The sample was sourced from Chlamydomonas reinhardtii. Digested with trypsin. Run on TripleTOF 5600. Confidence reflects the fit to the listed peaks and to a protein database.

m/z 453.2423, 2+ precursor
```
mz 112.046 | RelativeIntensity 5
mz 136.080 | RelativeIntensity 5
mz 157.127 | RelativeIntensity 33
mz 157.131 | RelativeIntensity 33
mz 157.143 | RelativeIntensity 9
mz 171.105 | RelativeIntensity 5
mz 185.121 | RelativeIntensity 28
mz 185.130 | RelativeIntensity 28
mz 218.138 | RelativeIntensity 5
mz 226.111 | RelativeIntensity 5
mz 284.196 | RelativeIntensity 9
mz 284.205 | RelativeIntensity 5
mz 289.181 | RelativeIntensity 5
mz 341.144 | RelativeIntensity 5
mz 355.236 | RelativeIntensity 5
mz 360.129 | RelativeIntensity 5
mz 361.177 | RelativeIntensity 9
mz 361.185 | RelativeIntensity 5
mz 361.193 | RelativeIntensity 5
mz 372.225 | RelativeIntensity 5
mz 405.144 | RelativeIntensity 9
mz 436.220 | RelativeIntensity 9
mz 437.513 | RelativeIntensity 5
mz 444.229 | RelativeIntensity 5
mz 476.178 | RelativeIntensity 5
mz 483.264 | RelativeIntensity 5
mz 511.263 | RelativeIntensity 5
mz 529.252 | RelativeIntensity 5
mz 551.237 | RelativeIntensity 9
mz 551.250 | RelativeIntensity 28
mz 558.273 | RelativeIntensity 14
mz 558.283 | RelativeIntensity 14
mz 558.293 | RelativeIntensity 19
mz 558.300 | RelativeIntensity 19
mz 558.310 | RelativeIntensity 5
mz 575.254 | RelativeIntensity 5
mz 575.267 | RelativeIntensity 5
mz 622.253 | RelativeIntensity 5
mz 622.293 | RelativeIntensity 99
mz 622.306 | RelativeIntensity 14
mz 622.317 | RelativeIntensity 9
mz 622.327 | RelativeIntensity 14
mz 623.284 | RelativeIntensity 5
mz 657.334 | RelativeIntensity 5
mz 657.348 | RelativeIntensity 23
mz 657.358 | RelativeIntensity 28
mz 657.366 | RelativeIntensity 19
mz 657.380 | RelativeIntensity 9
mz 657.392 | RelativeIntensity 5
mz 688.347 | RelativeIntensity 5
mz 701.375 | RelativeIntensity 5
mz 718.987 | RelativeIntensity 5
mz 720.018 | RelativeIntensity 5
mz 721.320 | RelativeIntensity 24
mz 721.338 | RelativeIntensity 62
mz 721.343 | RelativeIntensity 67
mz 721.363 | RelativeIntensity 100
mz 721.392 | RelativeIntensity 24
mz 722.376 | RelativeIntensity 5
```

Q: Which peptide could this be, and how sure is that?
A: ALVADM[Oxidation]AAK
Est. probability: 98%

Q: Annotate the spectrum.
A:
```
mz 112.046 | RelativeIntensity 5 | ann unknown
mz 136.080 | RelativeIntensity 5 | ann unknown
mz 157.127 | RelativeIntensity 33 | ann unknown
mz 157.131 | RelativeIntensity 33 | ann a2
mz 157.143 | RelativeIntensity 9 | ann unknown
mz 171.105 | RelativeIntensity 5 | ann unknown
mz 185.121 | RelativeIntensity 28 | ann unknown
mz 185.130 | RelativeIntensity 28 | ann b2
mz 218.138 | RelativeIntensity 5 | ann unknown
mz 226.111 | RelativeIntensity 5 | ann unknown
mz 284.196 | RelativeIntensity 9 | ann b3
mz 284.205 | RelativeIntensity 5 | ann unknown
mz 289.181 | RelativeIntensity 5 | ann unknown
mz 341.144 | RelativeIntensity 5 | ann unknown
mz 355.236 | RelativeIntensity 5 | ann b4
mz 360.129 | RelativeIntensity 5 | ann unknown
mz 361.177 | RelativeIntensity 9 | ann y7^2+
mz 361.185 | RelativeIntensity 5 | ann unknown
mz 361.193 | RelativeIntensity 5 | ann unknown
mz 372.225 | RelativeIntensity 5 | ann y4-CH4SO
mz 405.144 | RelativeIntensity 9 | ann internal ADM[Oxidation]A
mz 436.220 | RelativeIntensity 9 | ann y4
mz 437.513 | RelativeIntensity 5 | ann unknown
mz 444.229 | RelativeIntensity 5 | ann precursor-H2O^2+
mz 476.178 | RelativeIntensity 5 | ann unknown
mz 483.264 | RelativeIntensity 5 | ann unknown
mz 511.263 | RelativeIntensity 5 | ann unknown
mz 529.252 | RelativeIntensity 5 | ann unknown
mz 551.237 | RelativeIntensity 9 | ann unknown
mz 551.250 | RelativeIntensity 28 | ann y5
mz 558.273 | RelativeIntensity 14 | ann unknown
mz 558.283 | RelativeIntensity 14 | ann unknown
mz 558.293 | RelativeIntensity 19 | ann y6-CH4SO
mz 558.300 | RelativeIntensity 19 | ann unknown
mz 558.310 | RelativeIntensity 5 | ann unknown
mz 575.254 | RelativeIntensity 5 | ann unknown
mz 575.267 | RelativeIntensity 5 | ann unknown
mz 622.253 | RelativeIntensity 5 | ann unknown
mz 622.293 | RelativeIntensity 99 | ann y6
mz 622.306 | RelativeIntensity 14 | ann unknown
mz 622.317 | RelativeIntensity 9 | ann unknown
mz 622.327 | RelativeIntensity 14 | ann unknown
mz 623.284 | RelativeIntensity 5 | ann unknown
mz 657.334 | RelativeIntensity 5 | ann unknown
mz 657.348 | RelativeIntensity 23 | ann unknown
mz 657.358 | RelativeIntensity 28 | ann y7-CH4SO
mz 657.366 | RelativeIntensity 19 | ann unknown
mz 657.380 | RelativeIntensity 9 | ann unknown
mz 657.392 | RelativeIntensity 5 | ann unknown
mz 688.347 | RelativeIntensity 5 | ann b7
mz 701.375 | RelativeIntensity 5 | ann unknown
mz 718.987 | RelativeIntensity 5 | ann unknown
mz 720.018 | RelativeIntensity 5 | ann unknown
mz 721.320 | RelativeIntensity 24 | ann unknown
mz 721.338 | RelativeIntensity 62 | ann unknown
mz 721.343 | RelativeIntensity 67 | ann unknown
mz 721.363 | RelativeIntensity 100 | ann y7
mz 721.392 | RelativeIntensity 24 | ann unknown
mz 722.376 | RelativeIntensity 5 | ann unknown
```

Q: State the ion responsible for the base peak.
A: m/z: 721.363 | Ion: y7 | Description: the last 7 residues (VADMAAK), charge 1+

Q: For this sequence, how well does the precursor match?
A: With a calculated m/z of 453.2417, the error comes to +1.4 ppm.

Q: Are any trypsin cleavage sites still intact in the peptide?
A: Zero.

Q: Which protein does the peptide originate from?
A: Large ribosomal subunit protein uL15/eL18 domain-containing protein (CHLRE_14g612450v5, A0A2K3CXF2), residues 198 to 206.